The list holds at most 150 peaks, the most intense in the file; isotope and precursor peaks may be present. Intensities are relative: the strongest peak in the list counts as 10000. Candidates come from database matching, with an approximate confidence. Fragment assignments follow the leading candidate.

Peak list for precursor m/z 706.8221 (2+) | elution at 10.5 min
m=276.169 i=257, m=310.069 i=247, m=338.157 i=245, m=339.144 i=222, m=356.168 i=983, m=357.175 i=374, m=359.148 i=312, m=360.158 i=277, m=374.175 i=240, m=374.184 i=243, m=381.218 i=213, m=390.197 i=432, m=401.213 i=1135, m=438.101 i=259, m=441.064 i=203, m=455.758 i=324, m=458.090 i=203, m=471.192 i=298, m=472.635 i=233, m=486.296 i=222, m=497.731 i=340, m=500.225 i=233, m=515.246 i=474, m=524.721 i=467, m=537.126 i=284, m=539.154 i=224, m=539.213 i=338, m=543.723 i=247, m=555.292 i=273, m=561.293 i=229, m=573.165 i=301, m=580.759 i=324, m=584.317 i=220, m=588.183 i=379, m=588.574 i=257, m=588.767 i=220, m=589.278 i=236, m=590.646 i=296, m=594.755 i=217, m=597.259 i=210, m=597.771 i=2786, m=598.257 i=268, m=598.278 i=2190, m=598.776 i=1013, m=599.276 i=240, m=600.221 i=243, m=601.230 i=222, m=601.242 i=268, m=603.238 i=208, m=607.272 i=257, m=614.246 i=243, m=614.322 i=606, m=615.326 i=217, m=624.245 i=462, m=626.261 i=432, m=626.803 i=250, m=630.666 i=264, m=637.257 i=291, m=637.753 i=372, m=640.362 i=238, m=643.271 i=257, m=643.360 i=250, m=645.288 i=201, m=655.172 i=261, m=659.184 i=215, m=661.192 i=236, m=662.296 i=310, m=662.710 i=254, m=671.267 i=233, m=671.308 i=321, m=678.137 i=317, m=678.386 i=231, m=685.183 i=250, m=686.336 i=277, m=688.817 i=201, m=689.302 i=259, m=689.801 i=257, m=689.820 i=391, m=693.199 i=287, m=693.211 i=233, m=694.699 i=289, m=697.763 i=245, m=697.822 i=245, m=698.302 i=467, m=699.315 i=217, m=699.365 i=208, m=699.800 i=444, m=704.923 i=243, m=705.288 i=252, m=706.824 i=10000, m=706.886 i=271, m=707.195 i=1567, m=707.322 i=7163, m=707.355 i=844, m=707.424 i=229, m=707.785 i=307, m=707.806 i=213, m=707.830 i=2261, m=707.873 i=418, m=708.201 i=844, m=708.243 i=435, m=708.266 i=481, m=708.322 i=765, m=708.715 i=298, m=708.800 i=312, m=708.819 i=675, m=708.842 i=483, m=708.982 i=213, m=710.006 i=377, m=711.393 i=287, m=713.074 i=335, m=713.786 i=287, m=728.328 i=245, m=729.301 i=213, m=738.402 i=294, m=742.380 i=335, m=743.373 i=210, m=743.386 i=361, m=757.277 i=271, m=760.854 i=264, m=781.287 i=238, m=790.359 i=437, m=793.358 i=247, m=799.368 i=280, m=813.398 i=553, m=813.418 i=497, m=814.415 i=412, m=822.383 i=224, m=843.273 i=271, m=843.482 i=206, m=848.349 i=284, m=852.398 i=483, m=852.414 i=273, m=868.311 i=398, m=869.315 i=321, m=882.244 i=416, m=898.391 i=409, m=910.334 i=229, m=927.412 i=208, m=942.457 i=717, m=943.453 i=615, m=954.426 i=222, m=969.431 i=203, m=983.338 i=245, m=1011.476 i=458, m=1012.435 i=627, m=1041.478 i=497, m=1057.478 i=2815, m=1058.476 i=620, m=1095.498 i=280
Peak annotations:
  401.213 y(3) +PER
  515.246 y(4) +N
  614.322 y(5) +V
  742.380 y(6) +Q
  813.418 y(7) +A
  942.457 y(8) +E
  1057.478 y(9) +N(+0.98)
  597.771 y(10)^2 +H
  671.308 y(11)^2 +F
  356.168 b(3) +AFH
  471.192 b(4) +N(+0.98)
  671.267 b(6) +EA
  898.391 b(8) +QV
  1012.435 b(9) +N
  588.767 y(10)-H2O^2
  662.296 y(11)-H2O^2
  338.157 b(3)-H2O
  697.822 prec-H2O^2
  698.302 prec-NH3^2
  706.824 prec^2
  357.175 b(3)+i
  598.278 y(10)^2+i
  598.776 y(10)^2+2i
  599.276 y(10)^2+3i
  615.326 y(5)+i
  707.322 prec^2+i
  814.415 y(7)+i
  943.453 y(8)+i
  1058.476 y(9)+i
Call: AFHN(+0.98)EAQVNPER (confidence 99%)
PTMs: deamidation on N4
Molecular formula: C60H89N19O21
Error: -13.0 ppm
Matched intensity: 48%
Cleavages seen: 9 of 11
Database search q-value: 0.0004
Stretches of unproven order: P10-R12

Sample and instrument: Digest: trypsin. Data acquired on timsTOF Pro.